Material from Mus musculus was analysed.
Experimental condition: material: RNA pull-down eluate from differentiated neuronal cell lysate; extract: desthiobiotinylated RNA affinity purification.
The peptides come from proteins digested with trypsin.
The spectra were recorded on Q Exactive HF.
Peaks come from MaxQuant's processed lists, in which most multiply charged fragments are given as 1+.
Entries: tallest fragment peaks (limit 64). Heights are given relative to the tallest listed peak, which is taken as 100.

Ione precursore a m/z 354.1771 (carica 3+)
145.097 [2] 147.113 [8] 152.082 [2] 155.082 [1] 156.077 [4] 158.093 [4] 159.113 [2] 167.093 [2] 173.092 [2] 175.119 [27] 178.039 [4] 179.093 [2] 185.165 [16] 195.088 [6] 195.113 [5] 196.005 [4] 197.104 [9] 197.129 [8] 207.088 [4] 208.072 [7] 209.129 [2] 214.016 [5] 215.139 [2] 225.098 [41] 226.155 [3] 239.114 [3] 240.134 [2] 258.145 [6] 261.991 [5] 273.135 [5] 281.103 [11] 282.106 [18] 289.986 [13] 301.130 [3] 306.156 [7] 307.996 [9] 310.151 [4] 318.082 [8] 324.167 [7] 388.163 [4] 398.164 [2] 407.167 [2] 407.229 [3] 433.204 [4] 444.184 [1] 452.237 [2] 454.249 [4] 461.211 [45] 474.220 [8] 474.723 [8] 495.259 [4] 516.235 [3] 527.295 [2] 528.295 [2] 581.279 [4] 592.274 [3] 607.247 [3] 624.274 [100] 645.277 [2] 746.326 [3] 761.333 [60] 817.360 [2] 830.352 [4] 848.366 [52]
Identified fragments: 624.27 [y5], 761.33 [y6], 848.37 [y7], 461.21 [y4], 225.10 [internal SH], 175.12 [y1], 185.17 [a2], 197.10 [internal SH-CO], 474.72 [y8²⁺ 13C], 474.22 [y8²⁺], 324.17 [internal VSH], 306.16 [internal VSH-H2O], 273.14 [internal HY-CO], 388.16 [internal SHY], 830.35 [y7-H2O], 158.09 [y1-NH3], 207.09 [internal SH-H2O], 301.13 [internal HY], 607.25 [y5-NH3], 444.18 [y4-NH3]
What it could be:
1. LVSHYGNDR, probability 99%
Matched intensity: 68%
Bond coverage: 6 of 8
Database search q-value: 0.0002
Protein: Collagen alpha-5(VI) chain (Col6a5, A6H584)
Taxon: Mus musculus
Precursor neutral mass: 1059.509 Da
Order not fixed by the main ion series: G6-D8